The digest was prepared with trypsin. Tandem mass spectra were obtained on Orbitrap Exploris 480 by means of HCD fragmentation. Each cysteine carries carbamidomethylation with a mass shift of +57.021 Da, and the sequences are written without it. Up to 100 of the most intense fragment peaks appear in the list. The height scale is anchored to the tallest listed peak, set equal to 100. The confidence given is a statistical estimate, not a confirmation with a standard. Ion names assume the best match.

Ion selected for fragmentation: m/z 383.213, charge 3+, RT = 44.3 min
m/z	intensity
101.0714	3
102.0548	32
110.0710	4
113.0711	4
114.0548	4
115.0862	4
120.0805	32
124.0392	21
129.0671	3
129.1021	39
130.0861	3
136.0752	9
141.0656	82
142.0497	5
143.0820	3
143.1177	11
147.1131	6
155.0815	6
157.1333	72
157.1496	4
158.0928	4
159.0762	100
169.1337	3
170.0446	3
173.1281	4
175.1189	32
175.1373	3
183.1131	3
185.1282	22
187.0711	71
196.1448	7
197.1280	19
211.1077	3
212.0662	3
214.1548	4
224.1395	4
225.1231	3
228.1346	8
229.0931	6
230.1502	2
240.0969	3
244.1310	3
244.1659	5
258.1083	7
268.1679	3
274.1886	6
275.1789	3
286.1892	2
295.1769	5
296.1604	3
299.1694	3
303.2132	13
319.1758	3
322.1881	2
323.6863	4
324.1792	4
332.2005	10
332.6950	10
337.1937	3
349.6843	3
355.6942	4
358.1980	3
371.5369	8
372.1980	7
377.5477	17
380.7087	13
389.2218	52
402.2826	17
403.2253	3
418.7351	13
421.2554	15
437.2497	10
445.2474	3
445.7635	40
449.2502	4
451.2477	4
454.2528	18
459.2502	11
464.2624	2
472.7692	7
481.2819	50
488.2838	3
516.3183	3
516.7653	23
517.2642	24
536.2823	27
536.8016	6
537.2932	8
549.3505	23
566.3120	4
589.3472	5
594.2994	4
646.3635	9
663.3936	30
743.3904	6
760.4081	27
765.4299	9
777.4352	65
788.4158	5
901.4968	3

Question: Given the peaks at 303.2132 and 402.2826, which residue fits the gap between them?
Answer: The step is 99.0694; valine (V) has residue mass 99.0684 and matches it.

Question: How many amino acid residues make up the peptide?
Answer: 10 residues long.

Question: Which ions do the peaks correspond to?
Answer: a2 (159.0762), int. AL-CO (157.1333), b2 (187.0711), y6 (777.4352), y6 2+ (389.2218), y8 2+ (481.2819), y7 2+ (445.7635), imm. F (120.0805), y1 (175.1189), imm. E (102.0548), y5 (663.3936), y6-NH3 (760.4081), y4 (549.3505), int. AL (185.1282), y3 (402.2826), y6-NH3 2+ (380.7087), y2 (303.2132), y7-NH3 2+ (437.2497), y5 2+ (332.2005), y5-NH3 (646.3635), y9-NH3 2+ (537.2932), int. LN (228.1346), b3 (258.1083), y8-NH3 2+ (472.7692), y9-H2O 2+ (536.8016), int. NN (229.0931), y1-NH3 (158.0928), y5-NH3 2+ (323.6863), y4 2+ (275.1789), int. ALN (299.1694), b3-H2O (240.0969), y2-NH3 (286.1892)

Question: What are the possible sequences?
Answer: {"GEALNNFVKR": "99%"}

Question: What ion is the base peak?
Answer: The peak at m/z 159.0762 belongs to a2, i.e. the first 2 residues (GE), charge 1+, minus CO.